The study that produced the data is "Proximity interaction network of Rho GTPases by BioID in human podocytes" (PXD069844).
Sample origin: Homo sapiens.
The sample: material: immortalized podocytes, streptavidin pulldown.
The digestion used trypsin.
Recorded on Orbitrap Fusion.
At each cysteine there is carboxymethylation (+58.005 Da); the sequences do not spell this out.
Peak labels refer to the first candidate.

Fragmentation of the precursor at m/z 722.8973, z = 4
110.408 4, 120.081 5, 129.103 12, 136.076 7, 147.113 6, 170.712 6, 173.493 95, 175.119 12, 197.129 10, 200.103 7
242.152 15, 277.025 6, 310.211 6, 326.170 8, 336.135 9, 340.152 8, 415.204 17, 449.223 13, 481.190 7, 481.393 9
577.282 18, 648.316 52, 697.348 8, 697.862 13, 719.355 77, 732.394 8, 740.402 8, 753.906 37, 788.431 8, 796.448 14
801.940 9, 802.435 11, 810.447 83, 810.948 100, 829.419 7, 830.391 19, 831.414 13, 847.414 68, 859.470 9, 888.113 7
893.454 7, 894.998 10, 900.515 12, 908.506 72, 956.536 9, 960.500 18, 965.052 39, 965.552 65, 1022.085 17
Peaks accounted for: y(1) = 175.119 | int(PV) = 197.129 | int(QA) = 200.103 | int(LQ) = 242.152 | y(2) = 336.135 | y(3) = 449.223 | y(4) = 577.282 | y(5) = 648.316 | y(6) = 719.355 | b(14)^2+ = 753.906 | b(15)-NH3^2+ = 801.940 | b(15)-NH3^2+ iso1 = 802.435 | b(15)^2+ = 810.447 | b(15)^2+ iso1 = 810.948 | y(7)-NH3 = 830.391 | y(7) = 847.414 | b(17)^2+ = 908.506 | b(18)-NH3^2+ = 956.536 | y(8) = 960.500 | b(18)^2+ = 965.052 | b(18)^2+ iso1 = 965.552
Sequences that fit:
  KISASLQSQSPEHLLPVLIQAAQLCR, 90%
Mods: only the fixed ones
Calculated mass: 2887.5590 Da
Precursor mass error: +0.4 ppm
Protein: Signal recognition particle subunit SRP72 (SRP72, O76094)
Position in protein: 325-350
Observed mass: 2887.560 Da
Residues whose order the peaks leave open: K1-L14, P16-V17